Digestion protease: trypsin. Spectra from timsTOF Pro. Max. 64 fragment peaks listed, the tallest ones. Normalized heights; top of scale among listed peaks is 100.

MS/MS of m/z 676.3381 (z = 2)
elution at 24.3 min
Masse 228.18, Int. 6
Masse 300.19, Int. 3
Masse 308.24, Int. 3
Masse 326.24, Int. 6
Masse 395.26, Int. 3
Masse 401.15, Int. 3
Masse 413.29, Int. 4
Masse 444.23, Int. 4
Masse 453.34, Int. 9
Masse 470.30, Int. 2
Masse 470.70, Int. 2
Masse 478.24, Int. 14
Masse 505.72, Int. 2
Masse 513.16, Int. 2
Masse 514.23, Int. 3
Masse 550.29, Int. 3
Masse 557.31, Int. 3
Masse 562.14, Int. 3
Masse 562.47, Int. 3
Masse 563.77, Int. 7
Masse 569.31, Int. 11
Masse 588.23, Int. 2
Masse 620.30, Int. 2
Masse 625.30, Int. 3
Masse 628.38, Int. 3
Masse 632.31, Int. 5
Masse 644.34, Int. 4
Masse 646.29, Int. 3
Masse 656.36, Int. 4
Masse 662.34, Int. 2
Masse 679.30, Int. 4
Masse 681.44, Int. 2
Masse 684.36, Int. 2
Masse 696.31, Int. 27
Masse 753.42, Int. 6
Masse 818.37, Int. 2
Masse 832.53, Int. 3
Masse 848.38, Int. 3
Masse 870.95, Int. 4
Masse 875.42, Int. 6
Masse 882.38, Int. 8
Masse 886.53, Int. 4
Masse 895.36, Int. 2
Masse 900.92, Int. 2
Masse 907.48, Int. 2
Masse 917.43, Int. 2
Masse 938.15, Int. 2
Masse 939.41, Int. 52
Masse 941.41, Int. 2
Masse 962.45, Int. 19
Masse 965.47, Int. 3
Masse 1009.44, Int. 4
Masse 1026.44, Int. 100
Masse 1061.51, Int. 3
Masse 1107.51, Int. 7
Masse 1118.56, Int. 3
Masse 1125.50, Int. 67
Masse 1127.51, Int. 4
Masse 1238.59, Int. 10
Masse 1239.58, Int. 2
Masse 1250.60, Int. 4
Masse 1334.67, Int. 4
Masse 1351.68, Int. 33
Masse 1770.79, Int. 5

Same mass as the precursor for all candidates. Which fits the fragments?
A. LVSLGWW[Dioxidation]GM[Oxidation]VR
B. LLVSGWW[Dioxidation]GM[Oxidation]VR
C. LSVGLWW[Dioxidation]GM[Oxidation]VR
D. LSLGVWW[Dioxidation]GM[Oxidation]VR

It is B, LLVSGWW[Dioxidation]GM[Oxidation]VR.

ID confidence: 0.90
Peak labels:
- b3+, 326.24
- b4-H2O+, 395.26
- b5+, 470.30
- y4+, 478.24
- a6+, 628.38
- y5-CH4SO+, 632.31
- precursor-CH4SO++, 644.34
- b6+, 656.36
- y5+, 696.31
- y6+, 882.38
- y7+, 939.41
- y8-CH4SO+, 962.45
- y8+, 1026.44
- y9-CH4SO+, 1061.51
- y9+, 1125.50
- y10+, 1238.59